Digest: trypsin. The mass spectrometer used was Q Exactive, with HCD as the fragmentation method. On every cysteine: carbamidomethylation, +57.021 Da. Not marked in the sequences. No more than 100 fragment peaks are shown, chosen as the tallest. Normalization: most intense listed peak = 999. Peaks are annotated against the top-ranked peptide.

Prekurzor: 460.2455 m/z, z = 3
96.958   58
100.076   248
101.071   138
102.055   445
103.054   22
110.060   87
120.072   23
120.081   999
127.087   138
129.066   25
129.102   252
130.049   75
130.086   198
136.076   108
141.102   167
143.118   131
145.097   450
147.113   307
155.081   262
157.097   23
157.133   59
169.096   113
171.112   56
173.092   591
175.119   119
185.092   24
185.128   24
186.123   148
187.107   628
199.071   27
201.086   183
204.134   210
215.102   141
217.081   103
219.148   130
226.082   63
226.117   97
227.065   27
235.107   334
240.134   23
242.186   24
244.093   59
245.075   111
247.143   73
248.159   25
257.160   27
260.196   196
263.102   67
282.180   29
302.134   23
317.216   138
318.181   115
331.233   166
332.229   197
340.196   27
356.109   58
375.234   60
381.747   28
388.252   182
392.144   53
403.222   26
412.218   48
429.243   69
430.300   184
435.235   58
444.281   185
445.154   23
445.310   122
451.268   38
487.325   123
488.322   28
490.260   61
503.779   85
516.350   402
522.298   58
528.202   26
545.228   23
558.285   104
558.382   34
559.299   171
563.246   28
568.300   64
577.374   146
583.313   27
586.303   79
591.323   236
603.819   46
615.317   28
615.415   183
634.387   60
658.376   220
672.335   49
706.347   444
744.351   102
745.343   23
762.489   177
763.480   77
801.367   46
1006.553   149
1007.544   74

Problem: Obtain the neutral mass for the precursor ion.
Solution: Take the m/z, subtract 1.00728, multiply what remains by 3, and you get 1377.715 Da.

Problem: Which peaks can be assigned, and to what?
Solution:
- y1 +K, 147.113
- y2 +K[+42.0106], 317.216
- y3 +L, 430.300
- y8, 1006.553
- y8^2, 503.779
- y9^2 +E, 568.300
- y10^2 +A, 603.819
- b2 +TA, 173.092
- y1-18, 129.102
- y1-17, 130.086
- y9-18^2, 559.299
- b2-18, 155.081
- b3-18, 226.117
- a2, 145.097
- imm. E, 102.055
- imm. F, 120.081
- imm. K(ac), 143.118

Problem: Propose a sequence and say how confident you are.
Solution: TAAENDFVTLK[+42.0106]K [fairly high]

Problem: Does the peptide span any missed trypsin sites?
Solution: No, none.